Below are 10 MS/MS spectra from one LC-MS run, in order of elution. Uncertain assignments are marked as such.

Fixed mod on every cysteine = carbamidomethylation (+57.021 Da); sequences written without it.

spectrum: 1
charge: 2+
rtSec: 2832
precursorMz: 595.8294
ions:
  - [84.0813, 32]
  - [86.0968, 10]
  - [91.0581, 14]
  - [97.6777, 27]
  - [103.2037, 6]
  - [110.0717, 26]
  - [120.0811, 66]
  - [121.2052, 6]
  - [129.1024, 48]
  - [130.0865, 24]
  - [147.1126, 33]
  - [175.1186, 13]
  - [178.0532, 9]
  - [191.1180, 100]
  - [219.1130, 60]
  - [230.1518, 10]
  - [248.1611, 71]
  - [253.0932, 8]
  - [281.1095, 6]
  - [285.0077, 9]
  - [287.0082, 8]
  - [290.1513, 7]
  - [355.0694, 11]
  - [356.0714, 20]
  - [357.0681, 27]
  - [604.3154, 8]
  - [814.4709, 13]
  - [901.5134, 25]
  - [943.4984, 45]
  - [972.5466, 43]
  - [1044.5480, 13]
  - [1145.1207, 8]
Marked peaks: 147.1126: y1 +K, 248.1611: y2 +T, 901.5134: y8, 972.5466: y9 +A, 219.1130: b2 +AF, 290.1513: b3 +A, 604.3154: b6 +SAR, 943.4984: b9 +PLE, 1044.5480: b10 +T, 129.1024: y1-H2O, 130.0865: y1-NH3, 230.1518: y2-H2O, 191.1180: a2, 84.0813: Imm-K-NH3, 86.0968: Imm-L/I, 120.0811: Imm-F
Putative peptide: AFASARPLETK (99%)
Mods: none; Matched intensity: 74%; From protein: Uncharacterized protein (LtaPh_3658400, A0A640L1K6); Taxon: Leishmania tarentolae

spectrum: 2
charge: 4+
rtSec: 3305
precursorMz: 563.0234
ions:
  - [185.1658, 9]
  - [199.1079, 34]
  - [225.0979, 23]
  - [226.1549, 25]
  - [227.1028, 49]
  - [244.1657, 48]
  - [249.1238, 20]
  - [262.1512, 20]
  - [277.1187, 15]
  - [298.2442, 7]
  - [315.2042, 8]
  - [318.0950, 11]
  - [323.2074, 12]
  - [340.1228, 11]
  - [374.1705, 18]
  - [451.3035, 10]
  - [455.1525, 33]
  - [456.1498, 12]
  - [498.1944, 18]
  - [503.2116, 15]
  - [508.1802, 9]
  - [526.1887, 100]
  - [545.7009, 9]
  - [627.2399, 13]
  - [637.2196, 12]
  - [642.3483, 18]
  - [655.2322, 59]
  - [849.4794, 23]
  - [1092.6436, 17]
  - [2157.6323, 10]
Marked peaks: 244.1657: y2 +PK, 315.2042: y3 +A, 642.3483: y6 +PTE, 1092.6436: y10, 225.0979: b2 +HS, 340.1228: b3 +D, 455.1525: b4 +D, 526.1887: b5 +A, 655.2322: b6 +E, 226.1549: y2-H2O, 508.1802: b5-H2O, 637.2196: b6-H2O, 498.1944: a5, 627.2399: a6, 199.1079: PT internal, 227.1028: EP internal, 249.1238: EF-CO internal, 277.1187: EF internal, 318.0950: SDD internal, 323.2074: PPK internal, 374.1705: PEF internal, 451.3035: PPKK internal, 503.2116: EPEF internal
Putative peptide: HSDDAEPEFEPPKKPTEAPK (90%)
Mods: none; Matched intensity: 86%; From protein: Enoyl-CoA delta isomerase 1, mitochondrial (LtaPh_3126851, A0A640KPP3); Taxon: Leishmania tarentolae

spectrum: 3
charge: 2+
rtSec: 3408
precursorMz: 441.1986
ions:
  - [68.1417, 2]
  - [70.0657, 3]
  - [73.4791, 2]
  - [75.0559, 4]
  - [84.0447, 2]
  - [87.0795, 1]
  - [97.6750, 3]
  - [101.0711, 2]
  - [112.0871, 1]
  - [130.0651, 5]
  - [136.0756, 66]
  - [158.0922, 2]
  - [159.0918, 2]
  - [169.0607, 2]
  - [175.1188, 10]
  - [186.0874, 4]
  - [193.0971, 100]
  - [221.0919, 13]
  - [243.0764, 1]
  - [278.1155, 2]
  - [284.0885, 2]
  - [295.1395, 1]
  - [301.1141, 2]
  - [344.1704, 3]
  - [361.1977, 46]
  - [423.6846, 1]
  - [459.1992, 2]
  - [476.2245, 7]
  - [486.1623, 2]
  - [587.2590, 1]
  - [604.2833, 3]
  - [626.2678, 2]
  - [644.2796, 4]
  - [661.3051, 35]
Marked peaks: 175.1188: y1 +R, 361.1977: y2 +W, 476.2245: y3 +D, 604.2833: y4 +Q, 661.3051: y5 +G, 221.0919: b2 +GY, 278.1155: b3 +G, 158.0922: y1-NH3, 344.1704: y2-NH3, 459.1992: y3-NH3, 587.2590: y4-NH3, 644.2796: y5-NH3, 193.0971: a2, 186.0874: GQ internal, 301.1141: GQD internal, 84.0447: Imm-Q-NH3, 101.0711: Imm-Q, 112.0871: Imm-R-NH3, 136.0756: Imm-Y, 159.0918: Imm-W
Putative peptide: GYGQDWR (99%)
Mods: none; Matched intensity: 91%

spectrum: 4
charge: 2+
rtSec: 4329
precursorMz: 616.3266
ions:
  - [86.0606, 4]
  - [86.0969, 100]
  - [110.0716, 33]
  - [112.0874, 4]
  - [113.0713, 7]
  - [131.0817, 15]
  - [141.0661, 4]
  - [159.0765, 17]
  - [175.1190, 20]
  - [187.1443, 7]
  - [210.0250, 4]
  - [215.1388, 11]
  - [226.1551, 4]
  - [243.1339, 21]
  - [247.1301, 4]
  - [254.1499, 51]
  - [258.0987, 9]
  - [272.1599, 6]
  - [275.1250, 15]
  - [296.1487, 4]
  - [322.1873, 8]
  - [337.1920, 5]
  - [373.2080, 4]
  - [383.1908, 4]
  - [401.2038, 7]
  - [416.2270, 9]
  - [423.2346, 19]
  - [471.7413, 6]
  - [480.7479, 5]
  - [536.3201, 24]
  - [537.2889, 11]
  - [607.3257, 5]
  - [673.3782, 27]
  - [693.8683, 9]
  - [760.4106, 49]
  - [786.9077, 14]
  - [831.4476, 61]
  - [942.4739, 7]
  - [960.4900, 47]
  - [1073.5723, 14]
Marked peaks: 175.1190: y1 +R, 322.1873: y2 +F, 423.2346: y3 +T, 536.3201: y4 +L, 673.3782: y5 +H, 337.1920: y5^2, 760.4106: y6 +S, 831.4476: y7 +A, 416.2270: y7^2, 960.4900: y8 +E, 480.7479: y8^2, 1073.5723: y9 +L, 537.2889: y9^2, 159.0765: b2 +GT, 272.1599: b3 +L, 401.2038: b4 +E, 942.4739: y8-H2O, 471.7413: y8-H2O^2, 141.0661: b2-H2O, 254.1499: b3-H2O, 383.1908: b4-H2O, 131.0817: a2, 373.2080: a4, 607.3257: p-H2O^2, 187.1443: TL-CO internal, 215.1388: TL internal, 243.1339: LE internal, 86.0969: Imm-L/I, 110.0716: Imm-H, 112.0874: Imm-R-NH3
Putative peptide: GTLEASHLTFR (99%)
Mods: none; Matched intensity: 89%; From protein: Translation initiation factor IF-2, chloroplastic (LtaPh_2211900, A0A640KHR1); Taxon: Leishmania tarentolae

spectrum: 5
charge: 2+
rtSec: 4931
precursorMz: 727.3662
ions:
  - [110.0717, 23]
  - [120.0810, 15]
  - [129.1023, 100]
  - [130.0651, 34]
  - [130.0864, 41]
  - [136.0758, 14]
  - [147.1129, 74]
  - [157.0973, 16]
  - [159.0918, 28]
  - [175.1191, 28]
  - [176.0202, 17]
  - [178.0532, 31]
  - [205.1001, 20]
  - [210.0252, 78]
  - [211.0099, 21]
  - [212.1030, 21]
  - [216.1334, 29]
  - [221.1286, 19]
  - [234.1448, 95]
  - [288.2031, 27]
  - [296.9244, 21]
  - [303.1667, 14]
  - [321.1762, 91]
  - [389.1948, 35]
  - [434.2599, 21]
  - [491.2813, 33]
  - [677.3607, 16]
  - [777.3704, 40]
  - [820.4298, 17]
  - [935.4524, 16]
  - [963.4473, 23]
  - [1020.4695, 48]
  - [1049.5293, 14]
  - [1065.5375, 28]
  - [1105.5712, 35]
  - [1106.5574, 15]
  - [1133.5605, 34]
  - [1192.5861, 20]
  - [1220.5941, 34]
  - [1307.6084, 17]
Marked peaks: 147.1129: y1 +K, 234.1448: y2 +S, 321.1762: y3 +S, 434.2599: y4 +L, 491.2813: y5 +G, 677.3607: y6 +W, 1065.5375: y9 +PYQ, 389.1948: b3 +TMR, 777.3704: b6 +PYQ, 963.4473: b7 +W, 1020.4695: b8 +G, 1133.5605: b9 +L, 1220.5941: b10 +S, 1307.6084: b11 +S, 129.1023: y1-H2O, 130.0864: y1-NH3, 216.1334: y2-H2O, 303.1667: y3-H2O, 205.1001: a2, 935.4524: a7, 1192.5861: a10, 136.0758: Imm-Y, 159.0918: Imm-W
Putative peptide: TMRPYQWGLSSK (99%)
Mods: none; Matched intensity: 67%; From protein: Trichohyalin (LtaPh_2210000, A0A640KG94); Taxon: Leishmania tarentolae

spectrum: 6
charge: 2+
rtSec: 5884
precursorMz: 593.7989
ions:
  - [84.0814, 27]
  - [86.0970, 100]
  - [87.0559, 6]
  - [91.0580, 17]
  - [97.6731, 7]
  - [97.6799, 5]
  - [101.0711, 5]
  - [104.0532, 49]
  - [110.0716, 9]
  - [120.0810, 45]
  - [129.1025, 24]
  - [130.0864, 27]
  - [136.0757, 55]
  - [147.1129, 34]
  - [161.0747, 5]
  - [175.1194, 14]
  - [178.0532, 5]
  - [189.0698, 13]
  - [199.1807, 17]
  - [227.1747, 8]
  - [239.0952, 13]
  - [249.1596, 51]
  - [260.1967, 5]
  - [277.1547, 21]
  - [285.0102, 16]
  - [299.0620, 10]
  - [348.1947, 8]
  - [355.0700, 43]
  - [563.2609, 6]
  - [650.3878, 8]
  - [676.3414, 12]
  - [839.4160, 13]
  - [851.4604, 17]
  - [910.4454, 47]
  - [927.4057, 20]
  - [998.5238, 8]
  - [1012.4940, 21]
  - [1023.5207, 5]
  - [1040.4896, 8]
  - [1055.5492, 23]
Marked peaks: 175.1194: y1 +R, 563.2609: y4 +QME, 676.3414: y5 +L, 839.4160: y6 +Y, 910.4454: y7 +A, 1023.5207: y8 +I, 277.1547: b2 +YI, 348.1947: b3 +A, 1012.4940: b8, 249.1596: a2, 86.0970: Imm-L/I, 101.0711: Imm-Q, 104.0532: Imm-M, 136.0757: Imm-Y
Putative peptide: YIAYLQMER (99%)
Mods: none; Matched intensity: 49%; From protein: Kinteoplast poly(A) polymerase complex 1 subunit (LtaPh_3228700, A0A640KPE5); Taxon: Leishmania tarentolae

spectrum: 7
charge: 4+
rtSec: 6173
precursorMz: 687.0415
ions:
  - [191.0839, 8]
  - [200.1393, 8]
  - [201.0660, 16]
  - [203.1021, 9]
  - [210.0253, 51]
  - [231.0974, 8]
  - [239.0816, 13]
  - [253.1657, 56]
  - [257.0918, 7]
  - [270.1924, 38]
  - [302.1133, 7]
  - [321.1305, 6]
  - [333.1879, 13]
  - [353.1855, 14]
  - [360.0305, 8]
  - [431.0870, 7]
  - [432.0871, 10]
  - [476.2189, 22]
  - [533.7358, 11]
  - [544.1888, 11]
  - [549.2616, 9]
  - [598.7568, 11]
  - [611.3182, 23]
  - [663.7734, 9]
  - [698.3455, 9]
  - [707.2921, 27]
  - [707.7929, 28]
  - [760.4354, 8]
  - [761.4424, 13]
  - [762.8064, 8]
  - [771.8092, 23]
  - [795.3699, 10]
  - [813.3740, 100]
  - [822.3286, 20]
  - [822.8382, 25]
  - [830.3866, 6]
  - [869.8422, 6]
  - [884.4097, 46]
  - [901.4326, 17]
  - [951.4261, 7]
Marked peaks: 333.1879: y3 +SAR, 549.2616: y5 +SE, 353.1855: y6^2 +R, 951.4261: y8 +MD, 476.2189: y8^2, 533.7358: y9^2 +D, 270.1924: b2 +IR, 611.3182: b5 +PED, 698.3455: b6 +S, 813.3740: b7 +D, 884.4097: b8 +A, 253.1657: b2-NH3, 795.3699: b7-H2O, 203.1021: TE-CO internal, 231.0974: TE internal, 544.1888: PEDSD internal
Putative peptide: IRPEDSDAW(ox)TESM(ox)EDMDRSESAR (45%); else IRPEDSDAWTESM(ox)EDM(ox)DRSESAR (45%)
From protein: Uncharacterized protein (LtaPh_3535400, A0A640KU25); Taxon: Leishmania tarentolae

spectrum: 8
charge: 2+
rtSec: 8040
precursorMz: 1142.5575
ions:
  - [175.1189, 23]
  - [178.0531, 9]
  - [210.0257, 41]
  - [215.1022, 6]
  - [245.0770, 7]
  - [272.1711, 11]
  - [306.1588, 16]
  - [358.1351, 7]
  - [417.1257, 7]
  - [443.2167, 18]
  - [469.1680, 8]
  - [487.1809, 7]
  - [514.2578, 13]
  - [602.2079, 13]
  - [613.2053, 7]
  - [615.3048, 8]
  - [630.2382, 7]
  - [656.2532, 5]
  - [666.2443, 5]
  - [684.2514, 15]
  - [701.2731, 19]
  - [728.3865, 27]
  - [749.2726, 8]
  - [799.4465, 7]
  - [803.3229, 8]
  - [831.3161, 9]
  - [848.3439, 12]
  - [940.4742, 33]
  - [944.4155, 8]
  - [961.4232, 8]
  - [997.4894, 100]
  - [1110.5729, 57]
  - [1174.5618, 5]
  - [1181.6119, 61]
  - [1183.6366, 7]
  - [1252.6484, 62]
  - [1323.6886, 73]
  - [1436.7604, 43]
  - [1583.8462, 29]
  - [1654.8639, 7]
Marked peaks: 175.1189: y1 +R, 306.1588: y2 +M, 443.2167: y3 +H, 514.2578: y4 +A, 615.3048: y5 +T, 728.3865: y6 +L, 940.4742: y8 +PD, 997.4894: y9 +G, 1110.5729: y10 +L, 1181.6119: y11 +A, 1252.6484: y12 +A, 1323.6886: y13 +A, 1436.7604: y14 +L, 1583.8462: y15 +F, 1654.8639: y16 +A, 215.1022: b2 +VD, 630.2382: b6, 701.2731: b7 +A, 848.3439: b8 +F, 961.4232: b9 +L, 613.2053: b6-NH3, 684.2514: b7-NH3, 831.3161: b8-NH3, 245.0770: DE internal, 358.1351: GDNA internal, 417.1257: DEGD internal
Putative peptide: VDEGDNAFLAAALGPDLTAHMR (99%)
Mods: none; Matched intensity: 83%; From protein: SET domain-containing protein (LtaPh_2200400, A0A640KHD7); Taxon: Leishmania tarentolae

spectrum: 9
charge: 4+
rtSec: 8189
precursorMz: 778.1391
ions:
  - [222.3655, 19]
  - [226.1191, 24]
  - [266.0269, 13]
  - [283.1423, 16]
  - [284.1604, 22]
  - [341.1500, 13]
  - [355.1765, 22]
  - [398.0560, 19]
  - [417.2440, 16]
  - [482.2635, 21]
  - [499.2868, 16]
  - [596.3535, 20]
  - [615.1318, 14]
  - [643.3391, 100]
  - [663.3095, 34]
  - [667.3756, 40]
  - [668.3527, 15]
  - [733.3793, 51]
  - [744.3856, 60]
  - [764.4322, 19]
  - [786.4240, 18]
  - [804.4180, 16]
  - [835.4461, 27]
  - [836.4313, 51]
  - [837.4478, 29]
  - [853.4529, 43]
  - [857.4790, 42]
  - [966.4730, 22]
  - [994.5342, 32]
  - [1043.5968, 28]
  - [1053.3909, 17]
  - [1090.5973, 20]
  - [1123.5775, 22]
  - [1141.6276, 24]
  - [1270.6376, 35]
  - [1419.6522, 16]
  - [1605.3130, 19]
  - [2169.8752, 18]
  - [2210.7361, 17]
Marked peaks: 417.2440: y3 +LER, 643.3391: y5 +PE, 744.3856: y6 +T, 857.4790: y7 +L, 994.5342: y8 +H, 1123.5775: y9 +E, 1270.6376: y10 +F, 499.2868: b4, 667.3756: b6 +PA, 853.4529: b7 +W, 482.2635: b4-NH3, 835.4461: b7-H2O, 836.4313: b7-NH3, 284.1604: PVS internal, 355.1765: PAW internal
Putative peptide: QEKLPAWPVSTLCDDVFEHLTPELER (90%)
Mods: only the fixed ones; Matched intensity: 52%; From protein: 2-oxoisovalerate dehydrogenase subunit alpha (LtaPh_2116300, A0A640KG17); Taxon: Leishmania tarentolae

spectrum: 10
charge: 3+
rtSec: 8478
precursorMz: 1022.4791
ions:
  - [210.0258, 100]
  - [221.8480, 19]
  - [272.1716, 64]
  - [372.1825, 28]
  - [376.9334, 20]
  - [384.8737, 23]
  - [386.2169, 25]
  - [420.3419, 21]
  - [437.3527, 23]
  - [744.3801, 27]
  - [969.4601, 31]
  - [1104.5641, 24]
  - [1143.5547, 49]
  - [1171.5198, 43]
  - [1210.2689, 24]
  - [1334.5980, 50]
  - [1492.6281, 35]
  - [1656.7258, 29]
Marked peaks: 272.1716: y2 +PR, 386.2169: y3 +N, 969.4601: y7, 1171.5198: y9 +SD, 1334.5980: y10 +Y, 1492.6281: y12 +SA, 744.3801: b7, 1143.5547: b11
Putative peptide: MLRGSAQVEGNPGLYSAYSDWSYFNPR (90%)
Mods: none; Matched intensity: 51%; From protein: Mitochondrial RNA binding complex 1 subunit (LtaPh_3327400, A0A640KWS6); Taxon: Leishmania tarentolae

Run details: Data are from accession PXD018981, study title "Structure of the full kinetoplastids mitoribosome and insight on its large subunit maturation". Organisms in this study: Leishmania tarentolae and Trypanosoma cruzi cruzi. Enzyme: trypsin. The mass spectrometer used was Q Exactive, with HCD as the fragmentation method.